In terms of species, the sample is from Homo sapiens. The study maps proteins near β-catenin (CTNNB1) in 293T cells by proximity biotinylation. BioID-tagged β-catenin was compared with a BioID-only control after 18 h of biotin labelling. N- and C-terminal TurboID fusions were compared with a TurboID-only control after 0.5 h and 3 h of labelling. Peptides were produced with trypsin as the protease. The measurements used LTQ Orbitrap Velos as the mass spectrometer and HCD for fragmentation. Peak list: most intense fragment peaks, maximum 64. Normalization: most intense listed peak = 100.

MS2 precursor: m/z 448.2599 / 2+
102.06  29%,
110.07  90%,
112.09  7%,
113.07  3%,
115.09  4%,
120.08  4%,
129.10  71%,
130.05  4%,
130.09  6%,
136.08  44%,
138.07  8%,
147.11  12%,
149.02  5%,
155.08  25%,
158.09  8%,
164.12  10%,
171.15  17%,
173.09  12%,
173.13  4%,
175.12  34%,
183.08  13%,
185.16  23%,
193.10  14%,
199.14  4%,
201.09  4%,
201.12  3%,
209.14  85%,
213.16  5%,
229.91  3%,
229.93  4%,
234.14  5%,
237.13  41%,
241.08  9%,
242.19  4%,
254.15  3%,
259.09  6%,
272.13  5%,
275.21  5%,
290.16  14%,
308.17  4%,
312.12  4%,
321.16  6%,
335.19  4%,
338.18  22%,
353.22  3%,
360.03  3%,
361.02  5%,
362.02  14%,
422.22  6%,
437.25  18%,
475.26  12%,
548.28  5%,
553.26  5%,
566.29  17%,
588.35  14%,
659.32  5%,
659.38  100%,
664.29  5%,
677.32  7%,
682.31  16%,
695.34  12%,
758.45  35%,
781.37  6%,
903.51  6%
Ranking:
* HVALSVGGR (confidence 99%)
Chemical formula: C38H66N14O11
Calculated monoisotopic mass: 894.5035 Da
Error: +1.9 ppm
Matched intensity: 46%
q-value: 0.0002
Source protein: NudC domain-containing protein 2 (NUDCD2, Q8WVJ2)
Residues: 51-59
Explained peaks: immonium H at 110.07, immonium R-17 at 112.09, y1-17 at 158.09, int. LS-28 at 173.13, y1 at 175.12, int. LS at 201.12, a2 at 209.14, b2 at 237.13, y3-17 at 272.13, b3-18 at 290.16, b3 at 308.17, y5 at 475.26, y6 at 588.35, y7 at 659.38, y8 at 758.45